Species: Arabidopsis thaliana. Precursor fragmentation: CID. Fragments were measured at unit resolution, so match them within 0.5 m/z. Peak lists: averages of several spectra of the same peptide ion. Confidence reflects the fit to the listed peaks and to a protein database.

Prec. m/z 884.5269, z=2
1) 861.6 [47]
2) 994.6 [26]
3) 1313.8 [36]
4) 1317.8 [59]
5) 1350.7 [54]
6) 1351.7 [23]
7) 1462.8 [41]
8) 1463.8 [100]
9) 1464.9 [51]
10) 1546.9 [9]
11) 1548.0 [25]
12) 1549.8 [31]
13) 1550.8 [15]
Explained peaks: 994.6: y6 | 1317.8: b9 | 1350.7: y9 | 1351.7: y9 13C
Leading candidate: [iTRAQ8plex]-LGWIDESIVK[iTRAQ8plex] (0.90)
Mods: an iTRAQ 8-plex tag on the N-terminus and an iTRAQ 8-plex tag on K10 | Chemical formula: C68[13C]14H134N18[15N]2O22 | Calculated monoisotopic mass: 1767.0392 Da | Explained intensity: 31% | Bonds covered: 3 of 9 | Protein match: 3-dehydroquinate synthase, chloroplastic (DHQS, Q8VYV7) | Residues: 361-370 | Organism: Arabidopsis thaliana